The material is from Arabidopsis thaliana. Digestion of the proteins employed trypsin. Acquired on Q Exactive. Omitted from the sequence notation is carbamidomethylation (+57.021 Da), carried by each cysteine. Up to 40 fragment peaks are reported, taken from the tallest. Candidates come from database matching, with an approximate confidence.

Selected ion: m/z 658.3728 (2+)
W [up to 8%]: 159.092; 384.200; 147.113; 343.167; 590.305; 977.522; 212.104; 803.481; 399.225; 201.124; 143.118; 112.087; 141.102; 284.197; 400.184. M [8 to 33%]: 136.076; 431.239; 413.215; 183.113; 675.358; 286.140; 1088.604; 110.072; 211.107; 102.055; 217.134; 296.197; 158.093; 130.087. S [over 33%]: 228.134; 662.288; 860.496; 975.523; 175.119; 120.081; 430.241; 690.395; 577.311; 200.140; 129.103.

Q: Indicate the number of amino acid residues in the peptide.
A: It has 12 residues.

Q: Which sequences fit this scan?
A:
* INIDGLLFPSAR	high

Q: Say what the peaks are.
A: 112.087 (imm(R-NH3)), 120.081 (imm(F)), 158.093 (y1-NH3), 175.119 (y1), 200.140 (a2), 211.107 (b2-NH3), 228.134 (b2), 284.197 (internal-GLL), 286.140 (internal-IDG), 399.225 (internal-IDGL), 400.184 (internal-NIDG), 413.215 (y4-NH3), 430.241 (y4), 577.311 (y5), 690.395 (y6), 803.481 (y7), 860.496 (y8), 975.523 (y9), 1088.604 (y10)